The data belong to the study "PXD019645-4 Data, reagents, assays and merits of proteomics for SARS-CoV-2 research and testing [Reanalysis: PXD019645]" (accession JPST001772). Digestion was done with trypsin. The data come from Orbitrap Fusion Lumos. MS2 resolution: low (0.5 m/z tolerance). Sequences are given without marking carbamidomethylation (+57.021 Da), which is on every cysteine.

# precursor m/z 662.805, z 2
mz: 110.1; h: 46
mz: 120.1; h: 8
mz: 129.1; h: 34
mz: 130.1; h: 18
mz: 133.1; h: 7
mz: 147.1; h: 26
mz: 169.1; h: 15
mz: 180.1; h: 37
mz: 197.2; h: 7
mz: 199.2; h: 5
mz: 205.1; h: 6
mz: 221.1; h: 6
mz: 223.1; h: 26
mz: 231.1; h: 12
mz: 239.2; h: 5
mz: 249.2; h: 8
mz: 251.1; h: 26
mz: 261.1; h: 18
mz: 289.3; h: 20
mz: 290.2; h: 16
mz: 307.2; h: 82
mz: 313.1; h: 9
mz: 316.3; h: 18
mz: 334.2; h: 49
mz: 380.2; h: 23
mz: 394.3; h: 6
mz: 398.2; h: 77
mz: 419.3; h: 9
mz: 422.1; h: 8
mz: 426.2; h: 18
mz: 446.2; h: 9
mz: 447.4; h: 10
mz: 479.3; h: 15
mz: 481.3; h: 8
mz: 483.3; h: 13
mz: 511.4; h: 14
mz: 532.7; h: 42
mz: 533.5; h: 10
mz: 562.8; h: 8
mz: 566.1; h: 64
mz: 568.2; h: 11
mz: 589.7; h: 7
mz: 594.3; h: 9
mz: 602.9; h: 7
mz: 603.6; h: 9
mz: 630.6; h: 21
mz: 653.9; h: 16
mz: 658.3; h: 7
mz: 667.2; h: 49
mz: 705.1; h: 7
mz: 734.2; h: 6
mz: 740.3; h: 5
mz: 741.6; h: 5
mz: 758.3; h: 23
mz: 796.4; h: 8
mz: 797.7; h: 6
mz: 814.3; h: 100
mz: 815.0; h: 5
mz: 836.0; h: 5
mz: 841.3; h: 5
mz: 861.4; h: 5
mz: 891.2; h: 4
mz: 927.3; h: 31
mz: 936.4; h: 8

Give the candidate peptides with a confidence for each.
#1 LM[Oxidation]HLFTSGDCK, 99%

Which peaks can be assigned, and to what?
110.1 = imm. H; 120.1 = imm. F; 129.1 = y1-H2O; 147.1 = y1; 261.1 = b2; 307.2 = y2; 334.2 = y6^2; 380.2 = b3-H2O; 398.2 = b3; 422.1 = y3; 479.3 = y4; 483.3 = a4; 511.4 = b4; 532.7 = y9^2; 566.1 = y5; 589.7 = b10^2; 653.9 = p-H2O^2; 658.3 = b5; 667.2 = y6; 814.3 = y7; 927.3 = y8

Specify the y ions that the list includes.
y1, y2, y3, y4, y5, y6, y7, y8 and y9.

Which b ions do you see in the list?
b2, b3, b4, b5 and b10.

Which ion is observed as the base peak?
Identity of m/z 814.3: y7 - the last 7 residues (FTSGDCK), charge 1+.

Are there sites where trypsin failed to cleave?
None were missed.